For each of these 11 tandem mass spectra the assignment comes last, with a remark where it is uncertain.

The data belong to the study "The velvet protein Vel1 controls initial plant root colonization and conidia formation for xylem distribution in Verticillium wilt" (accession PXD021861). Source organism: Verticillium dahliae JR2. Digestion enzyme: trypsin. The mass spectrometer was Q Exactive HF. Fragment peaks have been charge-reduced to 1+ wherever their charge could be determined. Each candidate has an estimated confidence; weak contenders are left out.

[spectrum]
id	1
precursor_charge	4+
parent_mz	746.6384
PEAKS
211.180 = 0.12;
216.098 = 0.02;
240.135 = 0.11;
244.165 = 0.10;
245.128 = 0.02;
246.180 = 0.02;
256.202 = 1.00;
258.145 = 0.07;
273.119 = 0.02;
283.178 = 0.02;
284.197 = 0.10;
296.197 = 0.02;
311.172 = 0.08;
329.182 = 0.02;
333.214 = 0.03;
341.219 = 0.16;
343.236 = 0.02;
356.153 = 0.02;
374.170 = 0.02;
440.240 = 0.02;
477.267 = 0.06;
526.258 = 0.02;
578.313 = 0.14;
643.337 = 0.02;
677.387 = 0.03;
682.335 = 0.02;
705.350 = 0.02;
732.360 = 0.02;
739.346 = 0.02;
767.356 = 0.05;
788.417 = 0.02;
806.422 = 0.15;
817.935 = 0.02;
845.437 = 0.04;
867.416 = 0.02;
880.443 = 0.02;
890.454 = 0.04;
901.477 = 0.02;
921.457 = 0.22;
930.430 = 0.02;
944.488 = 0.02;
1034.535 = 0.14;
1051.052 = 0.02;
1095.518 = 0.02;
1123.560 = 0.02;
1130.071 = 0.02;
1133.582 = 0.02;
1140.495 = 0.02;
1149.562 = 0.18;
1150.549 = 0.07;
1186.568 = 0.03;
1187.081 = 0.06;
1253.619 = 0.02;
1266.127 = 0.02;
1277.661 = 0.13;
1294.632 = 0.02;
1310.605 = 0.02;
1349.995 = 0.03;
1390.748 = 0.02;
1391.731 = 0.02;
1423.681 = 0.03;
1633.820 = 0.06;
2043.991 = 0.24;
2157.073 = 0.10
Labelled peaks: int(NT) (216.10), int(GLS-H2O) (240.14), y2 (246.18), a2 (256.20), int(GLS) (258.15), int(SAN) (273.12), b2 (284.20), int(NTL-H2O) (311.17), int(NTL) (329.18), y3 (333.21), b3 (341.22), int(SANT) (374.17), y5 (477.27), y6 (578.31), y7 (677.39), y8-H2O (788.42), y8 (806.42), b16-NH3^2 (845.44), y9 (921.46), y10 (1034.54), y11 (1149.56), y22^2 (1186.57), y12 (1277.66), y13 (1390.75), y15 (1633.82), y19 (2043.99), y20 (2157.07)
ID: [Carbamidomethyl]-LIGLSANTLGSHEGWIKDIDEVTGSSVK, probability 0.70
Observed mass: 2982.524 Da

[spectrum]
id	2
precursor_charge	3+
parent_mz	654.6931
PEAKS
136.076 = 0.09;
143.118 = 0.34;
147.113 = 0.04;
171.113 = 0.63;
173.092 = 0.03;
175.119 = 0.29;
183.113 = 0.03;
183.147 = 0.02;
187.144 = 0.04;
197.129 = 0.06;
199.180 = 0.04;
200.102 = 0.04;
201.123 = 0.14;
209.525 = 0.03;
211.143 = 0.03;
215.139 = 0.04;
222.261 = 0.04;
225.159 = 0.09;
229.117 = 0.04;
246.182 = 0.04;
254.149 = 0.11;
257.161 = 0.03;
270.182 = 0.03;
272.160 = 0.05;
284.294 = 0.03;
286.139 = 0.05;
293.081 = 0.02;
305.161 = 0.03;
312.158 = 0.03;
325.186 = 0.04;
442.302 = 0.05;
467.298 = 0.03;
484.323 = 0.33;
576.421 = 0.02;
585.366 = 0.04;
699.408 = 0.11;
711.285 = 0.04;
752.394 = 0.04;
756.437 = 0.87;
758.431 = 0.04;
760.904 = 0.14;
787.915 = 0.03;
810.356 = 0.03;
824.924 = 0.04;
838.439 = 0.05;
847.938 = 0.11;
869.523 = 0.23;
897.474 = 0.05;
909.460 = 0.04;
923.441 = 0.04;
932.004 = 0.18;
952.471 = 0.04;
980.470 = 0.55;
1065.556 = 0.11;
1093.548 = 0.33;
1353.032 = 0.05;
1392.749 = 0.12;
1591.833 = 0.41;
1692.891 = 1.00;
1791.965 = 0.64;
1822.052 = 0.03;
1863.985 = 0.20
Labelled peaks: a2 (143.12), b2 (171.11), int(TA) (173.09), y1 (175.12), int(VT-H2O) (183.11), int(AQ) (200.10), int(VT) (201.12), int(PL) (211.14), int(AVT-H2O) (254.15), y2-NH3 (257.16), b3 (270.18), int(AVT) (272.16), y4-NH3 (467.30), y4 (484.32), y5 (585.37), y6 (699.41), y14-NH3^2 (752.39), y7 (756.44), y14^2 (760.90), y15-NH3^2 (787.92), y16-NH3^2 (838.44), y8 (869.52), y18^2 (932.00), a10 (952.47), b10 (980.47), a11 (1065.56), b11 (1093.55), y13 (1392.75), y15 (1591.83), y16 (1692.89), y17 (1791.97)
ID: VAVTAQSATELIGNTPLVR plus a sodium ion in place of a proton (+21.982 Da), site not determined, probability 0.90
Observed mass: 1961.057 Da

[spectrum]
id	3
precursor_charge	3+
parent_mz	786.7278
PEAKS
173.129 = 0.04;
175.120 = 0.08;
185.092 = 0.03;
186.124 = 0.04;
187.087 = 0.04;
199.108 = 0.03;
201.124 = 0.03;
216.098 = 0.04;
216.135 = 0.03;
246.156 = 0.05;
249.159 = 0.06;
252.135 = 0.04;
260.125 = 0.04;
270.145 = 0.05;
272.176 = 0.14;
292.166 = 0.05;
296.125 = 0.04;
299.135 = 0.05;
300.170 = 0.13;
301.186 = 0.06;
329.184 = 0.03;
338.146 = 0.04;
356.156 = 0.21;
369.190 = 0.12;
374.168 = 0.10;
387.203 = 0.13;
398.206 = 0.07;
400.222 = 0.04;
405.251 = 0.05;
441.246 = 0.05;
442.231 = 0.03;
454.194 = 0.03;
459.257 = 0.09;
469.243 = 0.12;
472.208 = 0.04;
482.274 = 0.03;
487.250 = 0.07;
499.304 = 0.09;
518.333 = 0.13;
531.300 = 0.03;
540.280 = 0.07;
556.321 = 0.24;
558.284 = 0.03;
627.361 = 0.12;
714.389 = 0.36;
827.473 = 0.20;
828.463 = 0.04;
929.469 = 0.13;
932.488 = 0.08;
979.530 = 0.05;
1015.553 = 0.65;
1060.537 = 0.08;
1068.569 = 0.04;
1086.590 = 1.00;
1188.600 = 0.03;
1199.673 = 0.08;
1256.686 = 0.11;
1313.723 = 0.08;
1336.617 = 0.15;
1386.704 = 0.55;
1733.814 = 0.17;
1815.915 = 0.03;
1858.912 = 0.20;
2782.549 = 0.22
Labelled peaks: y1 (175.12), int(APT-H2O) (252.14), int(APT) (270.15), a2 (272.18), b2 (300.17), b3-H2O (369.19), b3 (387.20), int(APTQ) (398.21), b4-H2O (482.27), y4 (531.30), y5-NH3 (627.36), y6-NH3 (714.39), y8 (932.49), y9 (1060.54), y10 (1188.60), y12 (1386.70)
ID: LWSLPSESAPTQQSNSINNKR at M+1, probability 0.85
Elemental formula: C100H161N31O35; Monoisotopic mass: 2356.1771 Da; Observed mass: 2357.162 Da (M+1 peak)

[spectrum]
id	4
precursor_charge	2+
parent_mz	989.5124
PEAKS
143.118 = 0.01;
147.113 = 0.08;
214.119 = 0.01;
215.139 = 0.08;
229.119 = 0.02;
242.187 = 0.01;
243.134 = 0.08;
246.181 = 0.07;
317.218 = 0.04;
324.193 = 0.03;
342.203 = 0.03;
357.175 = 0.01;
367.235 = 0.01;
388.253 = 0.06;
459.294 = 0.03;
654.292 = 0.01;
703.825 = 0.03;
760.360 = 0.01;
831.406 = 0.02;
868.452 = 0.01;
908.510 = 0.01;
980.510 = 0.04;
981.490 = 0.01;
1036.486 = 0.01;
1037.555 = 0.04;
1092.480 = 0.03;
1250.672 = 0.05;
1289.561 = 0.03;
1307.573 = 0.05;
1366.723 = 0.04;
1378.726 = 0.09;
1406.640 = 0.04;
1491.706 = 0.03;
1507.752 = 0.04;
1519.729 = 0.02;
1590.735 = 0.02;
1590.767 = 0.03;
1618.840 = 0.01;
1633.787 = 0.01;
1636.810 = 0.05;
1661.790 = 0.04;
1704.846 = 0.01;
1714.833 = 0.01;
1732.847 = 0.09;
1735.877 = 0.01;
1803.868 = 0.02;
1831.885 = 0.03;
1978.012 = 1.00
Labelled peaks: y1 (147.11), int(NV) (214.12), a2 (215.14), int(VE) (229.12), b2 (243.13), y2 (246.18), y3 (317.22), b3-H2O (324.19), b3 (342.20), y4 (388.25), y5 (459.29), y17^2 (868.45), prec-H2O^2 (980.51), y10 (1037.56), b10 (1092.48), y12 (1250.67), b12-H2O (1289.56), b12 (1307.57), y14 (1378.73), b13 (1406.64), y15 (1507.75), b14 (1519.73), b15 (1590.77), y16 (1636.81), b16 (1661.79), a17 (1704.85), b17-H2O (1714.83), b17 (1732.85), y17 (1735.88), b18 (1831.89), prec (1978.01)
ID: ELVEEGANVESQVLAAAVK, carrying a sodium ion in place of a proton (+21.982 Da) at an undetermined site, probability 0.90
Observed mass: 1977.010 Da

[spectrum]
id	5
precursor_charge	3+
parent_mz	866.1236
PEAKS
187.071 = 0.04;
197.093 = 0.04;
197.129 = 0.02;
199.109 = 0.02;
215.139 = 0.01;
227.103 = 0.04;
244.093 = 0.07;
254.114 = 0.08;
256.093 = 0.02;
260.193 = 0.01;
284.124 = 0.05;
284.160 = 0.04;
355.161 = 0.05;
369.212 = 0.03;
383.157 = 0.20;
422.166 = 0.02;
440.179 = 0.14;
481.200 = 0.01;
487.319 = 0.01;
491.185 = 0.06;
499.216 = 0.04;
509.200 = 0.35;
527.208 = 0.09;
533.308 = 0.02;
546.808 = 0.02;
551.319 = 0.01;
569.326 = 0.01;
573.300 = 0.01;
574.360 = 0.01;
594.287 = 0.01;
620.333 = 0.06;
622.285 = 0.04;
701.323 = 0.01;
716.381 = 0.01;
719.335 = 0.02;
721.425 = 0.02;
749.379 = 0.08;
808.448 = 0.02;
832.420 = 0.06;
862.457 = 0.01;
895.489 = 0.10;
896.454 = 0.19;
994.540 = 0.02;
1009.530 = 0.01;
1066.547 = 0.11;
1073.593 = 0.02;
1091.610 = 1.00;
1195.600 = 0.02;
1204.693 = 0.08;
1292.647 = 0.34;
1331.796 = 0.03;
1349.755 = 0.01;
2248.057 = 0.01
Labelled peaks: b2-H2O (197.13), b2 (215.14), int(PEG) (284.12), b3-H2O (284.16), y5 (533.31), b6-H2O (569.33), y6 (620.33), y7 (749.38), y8 (896.45), y9 (1009.53), y10 (1066.55), y11 (1195.60), y12 (1292.65)
ID: LTSITALSTISDVPEGIFESASTVR at M+2, probability 0.90
Elemental formula: C113H188N28O41; Monoisotopic mass: 2593.3487 Da; Observed mass: 2595.349 Da (M+2 peak)

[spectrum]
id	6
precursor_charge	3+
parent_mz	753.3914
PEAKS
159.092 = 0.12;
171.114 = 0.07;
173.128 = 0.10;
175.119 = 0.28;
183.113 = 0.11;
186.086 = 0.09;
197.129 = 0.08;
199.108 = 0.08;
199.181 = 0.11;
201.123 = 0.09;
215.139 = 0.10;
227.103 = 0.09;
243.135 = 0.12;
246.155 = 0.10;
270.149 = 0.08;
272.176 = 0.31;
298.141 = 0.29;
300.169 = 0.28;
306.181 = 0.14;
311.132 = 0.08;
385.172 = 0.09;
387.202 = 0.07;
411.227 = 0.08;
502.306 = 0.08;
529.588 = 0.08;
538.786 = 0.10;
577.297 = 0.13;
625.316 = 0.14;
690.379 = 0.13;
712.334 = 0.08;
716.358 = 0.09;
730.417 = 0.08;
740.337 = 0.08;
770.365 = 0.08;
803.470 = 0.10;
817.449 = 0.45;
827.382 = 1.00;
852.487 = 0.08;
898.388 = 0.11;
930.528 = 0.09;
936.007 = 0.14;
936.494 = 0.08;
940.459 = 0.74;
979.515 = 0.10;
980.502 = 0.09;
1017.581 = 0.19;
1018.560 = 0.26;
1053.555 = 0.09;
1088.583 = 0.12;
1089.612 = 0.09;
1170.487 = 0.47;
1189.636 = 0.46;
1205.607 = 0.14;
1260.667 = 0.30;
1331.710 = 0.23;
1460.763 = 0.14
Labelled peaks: W immonium (159.09), y1 (175.12), a2 (272.18), int(PEA) (298.14), b2 (300.17), int(SPEA) (385.17), b3 (387.20), y4 (502.31), y6 (730.42), y7 (817.45), y8 (930.53), y18^2 (936.01), y19^2 (979.52), y9 (1017.58), y10 (1088.58), y11 (1189.64), y12 (1260.67), y13 (1331.71), y14 (1460.76)
ID: IWSPEALEAATASLSVEAQKR at M+1, probability 0.90
Elemental formula: C99H161N27O33; Monoisotopic mass: 2256.1750 Da; Observed mass: 2257.152 Da (M+1 peak)

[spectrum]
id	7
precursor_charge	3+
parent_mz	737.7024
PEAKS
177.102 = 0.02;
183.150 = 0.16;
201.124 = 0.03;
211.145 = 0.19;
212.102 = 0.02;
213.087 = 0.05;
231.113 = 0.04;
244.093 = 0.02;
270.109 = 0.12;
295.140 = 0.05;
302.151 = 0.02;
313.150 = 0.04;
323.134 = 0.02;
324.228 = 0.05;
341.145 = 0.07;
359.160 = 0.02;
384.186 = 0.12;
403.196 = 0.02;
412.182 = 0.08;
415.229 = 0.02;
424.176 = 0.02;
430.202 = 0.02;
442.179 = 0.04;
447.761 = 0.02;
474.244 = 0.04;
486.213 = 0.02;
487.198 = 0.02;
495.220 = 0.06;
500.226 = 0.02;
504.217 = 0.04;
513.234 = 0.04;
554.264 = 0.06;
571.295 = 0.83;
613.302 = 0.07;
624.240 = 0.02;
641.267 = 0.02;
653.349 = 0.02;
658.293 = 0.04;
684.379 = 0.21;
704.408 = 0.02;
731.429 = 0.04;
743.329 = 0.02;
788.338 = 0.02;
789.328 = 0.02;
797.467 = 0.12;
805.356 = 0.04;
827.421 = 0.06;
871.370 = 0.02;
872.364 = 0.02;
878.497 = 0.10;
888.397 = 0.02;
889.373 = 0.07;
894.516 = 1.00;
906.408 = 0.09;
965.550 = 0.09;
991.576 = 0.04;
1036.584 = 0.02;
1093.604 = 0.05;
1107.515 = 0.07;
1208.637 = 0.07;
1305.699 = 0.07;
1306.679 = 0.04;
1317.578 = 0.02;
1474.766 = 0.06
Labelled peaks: int(PL-CO) (183.15), int(PL) (211.15), int(NP) (212.10), int(PN[Deamidated]) (213.09), int(N[Deamidated]GA) (244.09), int(PN[Deamidated]G) (270.11), int(PGF) (302.15), int(PLL) (324.23), int(PN[Deamidated]GA) (341.15), int(PGFT) (403.20), int(PN[Deamidated]GAA) (412.18), y8^2 (447.76), y4 (474.24), b4-H2O (486.21), b4-NH3 (487.20), b4 (504.22), y5-NH3 (554.26), y5 (571.30), b6-NH3 (641.27), y13^2 (653.35), b6 (658.29), y6 (684.38), b7-NH3 (788.34), y7 (797.47), b7 (805.36), b8-H2O (888.40), b8-NH3 (889.37), y8 (894.52), b8 (906.41), y9 (965.55), y10 (1036.58), y11 (1093.60), y12 (1208.64), y13 (1305.70), b13 (1317.58)
ID: QFNNPGFTPN[Deamidated]GAAPLLPNQGR, probability 0.99
Elemental formula: C98H147N29O30; Monoisotopic mass: 2210.0869 Da; Observed mass: 2210.085 Da

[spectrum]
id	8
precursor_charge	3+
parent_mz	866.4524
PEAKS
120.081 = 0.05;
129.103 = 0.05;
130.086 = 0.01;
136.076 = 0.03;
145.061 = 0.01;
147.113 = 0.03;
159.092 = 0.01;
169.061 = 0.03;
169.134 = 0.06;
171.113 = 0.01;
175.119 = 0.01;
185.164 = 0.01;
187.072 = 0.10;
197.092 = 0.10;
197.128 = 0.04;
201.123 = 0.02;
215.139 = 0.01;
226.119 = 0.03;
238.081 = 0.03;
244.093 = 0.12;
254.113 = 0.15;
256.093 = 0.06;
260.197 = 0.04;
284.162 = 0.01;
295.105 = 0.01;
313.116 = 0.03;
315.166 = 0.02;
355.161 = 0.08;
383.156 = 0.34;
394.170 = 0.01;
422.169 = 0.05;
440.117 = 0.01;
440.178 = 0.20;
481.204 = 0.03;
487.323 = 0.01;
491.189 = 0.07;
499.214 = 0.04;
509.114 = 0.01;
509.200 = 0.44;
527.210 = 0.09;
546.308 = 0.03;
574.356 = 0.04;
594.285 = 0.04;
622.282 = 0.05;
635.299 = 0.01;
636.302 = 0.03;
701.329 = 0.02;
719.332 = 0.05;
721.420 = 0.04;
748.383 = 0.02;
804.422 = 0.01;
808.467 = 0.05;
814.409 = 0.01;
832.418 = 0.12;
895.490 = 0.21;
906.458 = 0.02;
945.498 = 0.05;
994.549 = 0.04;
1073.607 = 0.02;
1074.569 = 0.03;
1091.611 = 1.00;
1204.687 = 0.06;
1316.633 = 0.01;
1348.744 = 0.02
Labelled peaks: y1-H2O (129.10), y1-NH3 (130.09), Y immonium (136.08), y1 (147.11), W immonium (159.09), y2-NH3 (201.12), y9^2 (546.31), y12^2 (748.38), y8 (994.55), y9-H2O (1073.61), y9-NH3 (1074.57), y9 (1091.61), y11 (1348.74)
ID: WEIPRSAYPM[Oxidation]TRPGYLTWRAK at M+2, probability 0.55
Observed mass: 2596.335 Da (M+2 peak)

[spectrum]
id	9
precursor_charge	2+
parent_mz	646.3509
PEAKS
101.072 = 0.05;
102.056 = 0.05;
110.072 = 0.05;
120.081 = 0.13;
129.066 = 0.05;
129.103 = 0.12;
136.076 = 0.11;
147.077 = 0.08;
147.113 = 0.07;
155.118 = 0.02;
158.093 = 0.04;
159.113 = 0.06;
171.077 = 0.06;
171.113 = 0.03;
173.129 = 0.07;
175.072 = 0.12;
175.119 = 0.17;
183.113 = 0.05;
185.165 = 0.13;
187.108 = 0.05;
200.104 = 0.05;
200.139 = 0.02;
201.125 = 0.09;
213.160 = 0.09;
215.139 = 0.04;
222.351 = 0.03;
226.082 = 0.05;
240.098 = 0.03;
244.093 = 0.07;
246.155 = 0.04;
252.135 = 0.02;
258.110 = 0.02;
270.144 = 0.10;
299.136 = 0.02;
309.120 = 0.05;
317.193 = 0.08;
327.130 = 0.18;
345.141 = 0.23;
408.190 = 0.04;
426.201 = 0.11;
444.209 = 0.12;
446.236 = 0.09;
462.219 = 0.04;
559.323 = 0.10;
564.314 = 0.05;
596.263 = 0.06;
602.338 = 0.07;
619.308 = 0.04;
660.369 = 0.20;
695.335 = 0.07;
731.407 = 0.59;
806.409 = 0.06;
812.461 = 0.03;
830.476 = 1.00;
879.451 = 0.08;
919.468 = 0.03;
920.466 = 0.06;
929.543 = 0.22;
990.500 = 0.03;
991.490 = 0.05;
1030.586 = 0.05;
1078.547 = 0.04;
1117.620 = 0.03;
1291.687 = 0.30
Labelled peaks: E immonium (102.06), a2 (147.08), y1-NH3 (158.09), int(VA) (171.11), int(TV-CO) (173.13), b2 (175.07), y1 (175.12), int(TV-H2O) (183.11), int(TV) (201.13), int(TL) (215.14), b3-H2O (244.09), y2 (246.16), y3 (317.19), b4-H2O (345.14), b5-H2O (444.21), y4 (446.24), b5 (462.22), y5 (559.32), y6 (660.37), y7 (731.41), y8-H2O (812.46), y8 (830.48), y9 (929.54), y10 (1030.59), y11 (1117.62), prec (1291.69)
ID: SSSTVVATLEAAR, probability 0.90
Elemental formula: C53H94N16O21; Monoisotopic mass: 1290.6779 Da; Observed mass: 1290.687 Da

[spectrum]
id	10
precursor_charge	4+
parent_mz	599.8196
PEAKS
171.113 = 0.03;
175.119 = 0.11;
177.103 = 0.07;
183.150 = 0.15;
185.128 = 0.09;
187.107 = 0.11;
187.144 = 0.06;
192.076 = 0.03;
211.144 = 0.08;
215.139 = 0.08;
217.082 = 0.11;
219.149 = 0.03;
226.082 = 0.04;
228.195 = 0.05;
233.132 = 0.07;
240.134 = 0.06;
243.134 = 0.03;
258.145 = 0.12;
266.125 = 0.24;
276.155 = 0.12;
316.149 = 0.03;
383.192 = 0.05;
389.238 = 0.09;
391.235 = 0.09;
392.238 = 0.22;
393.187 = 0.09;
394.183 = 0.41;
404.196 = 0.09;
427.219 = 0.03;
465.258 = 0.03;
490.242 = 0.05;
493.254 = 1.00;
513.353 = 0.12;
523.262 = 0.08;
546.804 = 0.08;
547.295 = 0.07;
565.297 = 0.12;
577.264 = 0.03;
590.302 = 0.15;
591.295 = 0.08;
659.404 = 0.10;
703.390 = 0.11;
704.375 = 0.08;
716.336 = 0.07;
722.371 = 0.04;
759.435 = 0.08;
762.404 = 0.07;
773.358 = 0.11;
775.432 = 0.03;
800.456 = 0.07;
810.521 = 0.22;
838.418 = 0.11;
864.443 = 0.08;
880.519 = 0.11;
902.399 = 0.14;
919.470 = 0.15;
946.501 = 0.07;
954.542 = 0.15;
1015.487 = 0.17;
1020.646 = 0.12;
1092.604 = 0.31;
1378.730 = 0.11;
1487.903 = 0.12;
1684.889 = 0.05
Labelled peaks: int(VA) (171.11), int(PI-CO) (183.15), int(IT-CO) (187.14), int(PI) (211.14), int(IT) (215.14), int(TD) (217.08), int(LE) (243.13), y2-H2O (258.15), b2 (266.13), y2 (276.16), int(TDV) (316.15), y3 (389.24), b3 (394.18), int(PITD) (427.22), a4 (465.26), b4 (493.25), y9^2 (546.80), y15^3 (565.30), b5 (590.30), b6 (703.39), int(PDHLQI) (704.38), y7 (880.52), b8 (919.47), y9 (1092.60), y12 (1378.73)
ID: [Carbamidomethyl]-AHQVPITDVATNPDHLQILEK, probability 0.65; else AH[Carbamidomethyl]QVPITDVATNPDHLQILEK, probability 0.05
Observed mass: 2395.249 Da

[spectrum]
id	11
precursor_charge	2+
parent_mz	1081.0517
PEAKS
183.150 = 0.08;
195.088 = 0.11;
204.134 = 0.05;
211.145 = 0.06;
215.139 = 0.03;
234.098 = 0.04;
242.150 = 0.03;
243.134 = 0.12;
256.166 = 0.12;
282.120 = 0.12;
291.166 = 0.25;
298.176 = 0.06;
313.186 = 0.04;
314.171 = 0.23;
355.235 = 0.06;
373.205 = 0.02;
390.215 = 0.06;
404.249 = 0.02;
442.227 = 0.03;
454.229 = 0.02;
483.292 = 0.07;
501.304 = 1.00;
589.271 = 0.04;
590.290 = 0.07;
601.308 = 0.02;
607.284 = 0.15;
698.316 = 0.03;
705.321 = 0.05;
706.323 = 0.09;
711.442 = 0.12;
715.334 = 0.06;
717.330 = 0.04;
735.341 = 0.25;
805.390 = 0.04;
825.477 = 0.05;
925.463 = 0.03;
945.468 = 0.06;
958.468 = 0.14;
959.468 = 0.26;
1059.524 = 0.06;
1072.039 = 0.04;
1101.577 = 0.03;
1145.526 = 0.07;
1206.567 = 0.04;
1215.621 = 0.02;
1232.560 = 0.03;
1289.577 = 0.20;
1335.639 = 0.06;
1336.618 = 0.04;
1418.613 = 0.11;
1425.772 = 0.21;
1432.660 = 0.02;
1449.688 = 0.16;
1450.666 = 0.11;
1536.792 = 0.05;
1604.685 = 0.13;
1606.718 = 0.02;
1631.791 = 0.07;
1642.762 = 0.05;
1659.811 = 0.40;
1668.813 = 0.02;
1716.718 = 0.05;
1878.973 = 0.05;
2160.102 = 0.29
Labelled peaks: int(PL-CO) (183.15), b2 (195.09), y2 (204.13), int(PL) (211.15), b3 (282.12), y3 (291.17), int(SPL) (298.18), y4 (404.25), int(PLDQ) (454.23), y5-H2O (483.29), y5 (501.30), b6-H2O (589.27), b6 (607.28), y7 (711.44), b7-H2O (717.33), b7 (735.34), y8 (825.48), b9 (945.47), b10 (1059.52), prec-NH3^2 (1072.04), y10 (1101.58), y11 (1215.62), b12 (1335.64), y13 (1425.77), b13-NH3 (1432.66), b13 (1449.69), y14-NH3 (1536.79), b15-NH3 (1642.76), b15 (1659.81), y17 (1878.97), prec (2160.10)
ID: HGSPLDQPLNFENPIPLSGK at M+1, probability 0.90
Elemental formula: C97H150N26O30; Monoisotopic mass: 2159.1011 Da; Observed mass: 2160.089 Da (M+1 peak)